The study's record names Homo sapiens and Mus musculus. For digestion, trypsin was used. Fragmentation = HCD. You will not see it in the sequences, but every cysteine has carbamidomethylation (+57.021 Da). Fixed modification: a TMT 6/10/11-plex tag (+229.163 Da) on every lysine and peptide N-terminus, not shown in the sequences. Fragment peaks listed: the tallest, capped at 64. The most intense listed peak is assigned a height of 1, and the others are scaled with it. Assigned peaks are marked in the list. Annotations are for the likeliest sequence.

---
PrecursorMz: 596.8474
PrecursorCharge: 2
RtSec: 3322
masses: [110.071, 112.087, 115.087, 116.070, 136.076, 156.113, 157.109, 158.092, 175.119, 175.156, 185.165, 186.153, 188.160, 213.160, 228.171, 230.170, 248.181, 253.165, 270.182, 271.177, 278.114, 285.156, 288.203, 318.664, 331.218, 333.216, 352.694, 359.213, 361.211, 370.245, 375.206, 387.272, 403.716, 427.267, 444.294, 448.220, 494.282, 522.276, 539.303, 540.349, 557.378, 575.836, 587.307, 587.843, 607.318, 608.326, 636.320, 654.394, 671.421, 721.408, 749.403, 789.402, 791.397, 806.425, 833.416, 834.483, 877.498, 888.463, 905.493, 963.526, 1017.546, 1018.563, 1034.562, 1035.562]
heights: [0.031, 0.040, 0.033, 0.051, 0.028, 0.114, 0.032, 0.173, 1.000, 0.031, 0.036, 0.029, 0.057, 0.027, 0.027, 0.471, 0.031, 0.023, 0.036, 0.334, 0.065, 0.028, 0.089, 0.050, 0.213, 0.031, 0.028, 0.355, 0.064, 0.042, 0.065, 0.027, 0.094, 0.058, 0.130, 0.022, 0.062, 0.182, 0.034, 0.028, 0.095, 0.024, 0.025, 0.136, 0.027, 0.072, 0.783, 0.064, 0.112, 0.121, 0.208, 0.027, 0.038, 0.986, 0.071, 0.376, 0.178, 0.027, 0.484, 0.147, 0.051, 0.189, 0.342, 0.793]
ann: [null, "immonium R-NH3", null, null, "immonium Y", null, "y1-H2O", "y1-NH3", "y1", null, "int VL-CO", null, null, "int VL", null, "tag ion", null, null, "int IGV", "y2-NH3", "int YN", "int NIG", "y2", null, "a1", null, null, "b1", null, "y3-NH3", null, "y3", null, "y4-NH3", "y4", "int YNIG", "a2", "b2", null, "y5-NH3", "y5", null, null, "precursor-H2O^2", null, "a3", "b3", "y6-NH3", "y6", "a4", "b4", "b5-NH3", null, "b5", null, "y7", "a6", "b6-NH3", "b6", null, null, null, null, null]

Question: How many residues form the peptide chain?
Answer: Peptide length = 8 residues.

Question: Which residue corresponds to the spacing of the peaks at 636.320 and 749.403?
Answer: The distance between the peaks is 113.083, which fits the residue mass of leucine or isoleucine (L/I), 113.084.

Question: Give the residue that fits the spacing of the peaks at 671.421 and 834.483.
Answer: That is a gap of 163.062, so it matches tyrosine (Y) (residue mass 163.063).

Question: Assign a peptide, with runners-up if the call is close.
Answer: EYNIGVLR - secure, 99%

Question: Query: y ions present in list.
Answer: y1, y2, y3, y4, y5, y6 and y7.